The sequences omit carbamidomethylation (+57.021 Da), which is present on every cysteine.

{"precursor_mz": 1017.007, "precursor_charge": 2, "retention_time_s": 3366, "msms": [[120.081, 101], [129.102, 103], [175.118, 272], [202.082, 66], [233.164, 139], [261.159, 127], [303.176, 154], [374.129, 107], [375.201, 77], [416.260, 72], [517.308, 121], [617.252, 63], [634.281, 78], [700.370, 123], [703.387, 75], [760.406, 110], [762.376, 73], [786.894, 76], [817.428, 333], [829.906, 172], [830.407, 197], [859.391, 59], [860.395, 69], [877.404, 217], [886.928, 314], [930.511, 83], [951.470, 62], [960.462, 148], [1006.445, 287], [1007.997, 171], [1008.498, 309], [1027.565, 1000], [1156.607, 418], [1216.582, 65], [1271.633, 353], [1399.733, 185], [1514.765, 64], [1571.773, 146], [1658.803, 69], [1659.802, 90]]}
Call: LFNSGDKDEPLGGWTIQR (99%)
Elemental formula: C90H137N25O29 | Monoisotopic mass: 2032.0014 Da | Matched intensity: 95% | Bond coverage: 17 of 17 | Residues whose order the peaks leave open: none
Fragment ions: 1027.565 = y9, 1156.607 = y10, 1271.633 = y11, 817.428 = y7, 886.928 = y16^2+, 1008.498 = precursor-17^2+, 1006.445 = b9, 175.118 = y1, 877.404 = b8, 830.407 = y15^2+ iso1, 1399.733 = y12, 829.906 = y15^2+, 1007.997 = precursor-18^2+, 303.176 = y2, 960.462 = y17^2+, 1571.773 = y14, 233.164 = a2, 261.159 = b2, 700.370 = y12^2+, 517.308 = y4, 760.406 = y6, 374.129 = internal NSGD, 120.081 = immonium F, 1659.802 = y15 iso1, 930.511 = y8, 634.281 = b6, 375.201 = b3, 703.387 = y5, 762.376 = b7, 416.260 = y3, 1658.803 = y15, 202.082 = internal NS, 1216.582 = b11, 1514.765 = y13, 617.252 = b6-17, 859.391 = b8-18

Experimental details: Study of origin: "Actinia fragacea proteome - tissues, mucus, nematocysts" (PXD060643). The biological material was derived from Actinia fragacea. Sample conditions: material: nematocysts; extract: SDT buffer protein extract, trypsin digest. The protease used was trypsin. These spectra were measured on Q Exactive HF.